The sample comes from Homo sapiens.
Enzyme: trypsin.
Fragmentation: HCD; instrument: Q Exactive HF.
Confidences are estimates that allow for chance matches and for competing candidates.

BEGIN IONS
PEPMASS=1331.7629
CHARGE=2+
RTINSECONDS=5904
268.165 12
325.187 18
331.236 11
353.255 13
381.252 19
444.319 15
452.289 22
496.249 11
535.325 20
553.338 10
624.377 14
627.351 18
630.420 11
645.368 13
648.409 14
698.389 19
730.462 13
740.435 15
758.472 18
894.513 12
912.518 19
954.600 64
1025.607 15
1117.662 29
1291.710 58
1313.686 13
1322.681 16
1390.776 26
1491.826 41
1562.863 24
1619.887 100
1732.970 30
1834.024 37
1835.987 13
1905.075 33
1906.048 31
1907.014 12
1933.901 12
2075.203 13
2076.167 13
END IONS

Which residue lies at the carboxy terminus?
Lysine, i.e. K.

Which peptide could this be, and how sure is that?
ITYPLGLATLGATVC[+71.0371]YPVQSVIIAK, 0.90

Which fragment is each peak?
331.236: y3
444.319: y4
630.420: y6
758.472: y7
954.600: y9
1117.662: y10
1291.710: y11
1390.776: y12
1491.826: y13
1562.863: y14
1619.887: y15
1732.970: y16
1834.024: y17
645.368: b6
627.351: b6-H2O
740.435: b7-H2O
912.518: b9-H2O
1025.607: b10-H2O
268.165: PLG internal
325.187: PVQ internal
381.252: PLGL internal
452.289: PLGLA internal
553.338: PLGLAT internal
624.377: PVQSVI internal

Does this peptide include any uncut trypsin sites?
None.

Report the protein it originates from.
MICOS complex subunit MIC27 (APOOL, Q6UXV4), residues 138 to 162.

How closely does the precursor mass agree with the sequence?
Theoretical m/z 1331.7480; mass error +11.2 ppm.

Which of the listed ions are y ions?
y3, y4, y6, y7, y9, y10, y11, y12, y13, y14, y15, y16 and y17.